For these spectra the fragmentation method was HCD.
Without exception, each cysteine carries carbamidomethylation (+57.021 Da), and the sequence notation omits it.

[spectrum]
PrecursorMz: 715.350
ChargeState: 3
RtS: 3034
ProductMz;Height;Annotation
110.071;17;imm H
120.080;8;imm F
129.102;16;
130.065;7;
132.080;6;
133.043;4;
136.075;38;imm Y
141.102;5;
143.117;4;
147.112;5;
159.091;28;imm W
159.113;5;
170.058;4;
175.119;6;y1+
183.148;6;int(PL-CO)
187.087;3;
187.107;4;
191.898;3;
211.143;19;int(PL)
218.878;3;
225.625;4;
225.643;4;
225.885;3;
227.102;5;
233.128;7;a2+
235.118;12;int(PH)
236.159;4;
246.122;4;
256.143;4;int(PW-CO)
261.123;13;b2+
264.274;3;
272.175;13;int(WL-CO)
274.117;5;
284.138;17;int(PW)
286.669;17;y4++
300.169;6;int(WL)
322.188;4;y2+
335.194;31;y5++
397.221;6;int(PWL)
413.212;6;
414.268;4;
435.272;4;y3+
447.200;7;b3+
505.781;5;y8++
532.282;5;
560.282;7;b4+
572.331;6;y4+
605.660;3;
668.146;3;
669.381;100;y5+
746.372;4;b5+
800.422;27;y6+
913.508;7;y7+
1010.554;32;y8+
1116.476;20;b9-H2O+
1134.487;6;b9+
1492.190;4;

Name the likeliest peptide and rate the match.
YPWLWEDGSPLMPHLFR
Confidence in the match: 99%
Alternatives: none

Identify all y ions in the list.
y1, y2, y3, y4, y5, y6, y7 and y8.